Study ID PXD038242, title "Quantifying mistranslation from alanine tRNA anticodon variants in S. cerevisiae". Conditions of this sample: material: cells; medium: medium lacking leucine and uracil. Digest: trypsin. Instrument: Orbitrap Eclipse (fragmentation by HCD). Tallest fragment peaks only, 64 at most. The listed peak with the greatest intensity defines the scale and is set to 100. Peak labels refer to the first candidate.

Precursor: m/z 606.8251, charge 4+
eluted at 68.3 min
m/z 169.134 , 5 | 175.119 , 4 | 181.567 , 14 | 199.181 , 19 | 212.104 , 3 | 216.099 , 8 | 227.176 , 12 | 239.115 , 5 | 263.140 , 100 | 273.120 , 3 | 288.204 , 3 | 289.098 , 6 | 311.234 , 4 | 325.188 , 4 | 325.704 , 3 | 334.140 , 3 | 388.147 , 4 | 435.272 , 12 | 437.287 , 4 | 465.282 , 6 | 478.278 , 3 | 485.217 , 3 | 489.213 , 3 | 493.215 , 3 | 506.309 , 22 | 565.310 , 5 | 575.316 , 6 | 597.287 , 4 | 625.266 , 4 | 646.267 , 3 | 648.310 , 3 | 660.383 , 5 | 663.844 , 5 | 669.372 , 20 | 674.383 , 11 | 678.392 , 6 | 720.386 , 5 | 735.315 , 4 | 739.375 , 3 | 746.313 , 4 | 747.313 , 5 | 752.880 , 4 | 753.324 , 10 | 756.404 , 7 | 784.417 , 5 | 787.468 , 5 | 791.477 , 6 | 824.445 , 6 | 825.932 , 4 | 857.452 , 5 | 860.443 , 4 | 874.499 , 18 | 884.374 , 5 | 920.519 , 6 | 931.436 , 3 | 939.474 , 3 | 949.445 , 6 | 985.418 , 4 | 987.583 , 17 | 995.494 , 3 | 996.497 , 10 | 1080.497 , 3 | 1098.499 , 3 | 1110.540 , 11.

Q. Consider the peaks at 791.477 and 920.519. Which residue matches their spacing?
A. A gap of 129.042 fits glutamate (E), residue mass 129.043.

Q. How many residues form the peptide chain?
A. The peptide has 21 residues.

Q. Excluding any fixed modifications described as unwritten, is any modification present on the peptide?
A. No, there is none to report.

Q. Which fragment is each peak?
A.
ion	m/z
y1	175.12
y2	288.20
y3	435.27
b4	478.28
y4	506.31
b5	565.31
PGHDLQ internal	648.31
b6-H2O	660.38
b12^2	663.84
y5	669.37
b6	678.39
b13^2	720.39
y6-NH3	739.38
y13^2	752.88
y6	756.40
b14^2	784.42
b7	791.48
b15-H2O^2	825.93
y7	857.45
b8	920.52

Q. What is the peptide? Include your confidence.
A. LNIHSIIEPGHDLQTSYAFIR (99%)

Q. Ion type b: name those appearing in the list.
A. b4, b5, b6, b7, b8, b12, b13 and b14.

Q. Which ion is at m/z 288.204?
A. m/z 288.204 is y2: the last 2 residues (IR), charge 1+.